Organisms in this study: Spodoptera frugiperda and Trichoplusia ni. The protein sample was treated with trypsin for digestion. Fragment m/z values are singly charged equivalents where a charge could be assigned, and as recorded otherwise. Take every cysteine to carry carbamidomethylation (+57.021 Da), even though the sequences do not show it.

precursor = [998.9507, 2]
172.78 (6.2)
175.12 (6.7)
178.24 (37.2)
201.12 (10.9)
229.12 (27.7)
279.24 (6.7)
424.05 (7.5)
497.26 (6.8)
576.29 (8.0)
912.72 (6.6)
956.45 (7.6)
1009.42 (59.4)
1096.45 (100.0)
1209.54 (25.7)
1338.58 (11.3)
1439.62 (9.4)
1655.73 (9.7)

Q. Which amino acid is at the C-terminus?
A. Arginine [R].

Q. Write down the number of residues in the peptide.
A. Number of residues: 17.

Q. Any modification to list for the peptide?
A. None to report.

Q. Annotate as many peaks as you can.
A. 175.12 -> y1, 576.29 -> y4, 1009.42 -> y8, 1096.45 -> y9, 1209.54 -> y10, 1338.58 -> y11, 1439.62 -> y12, 229.12 -> b2, 201.12 -> a2

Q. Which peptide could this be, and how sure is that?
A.
* VELTDTEISGCSEQCIR (secure, 99%)

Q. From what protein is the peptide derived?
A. Protein nessun dorma (LOC113493434, A0A7E5VFZ7, Trichoplusia ni), residues 449 to 465.

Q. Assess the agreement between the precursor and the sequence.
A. The computed m/z is 998.9512; the error is therefore -0.5 ppm.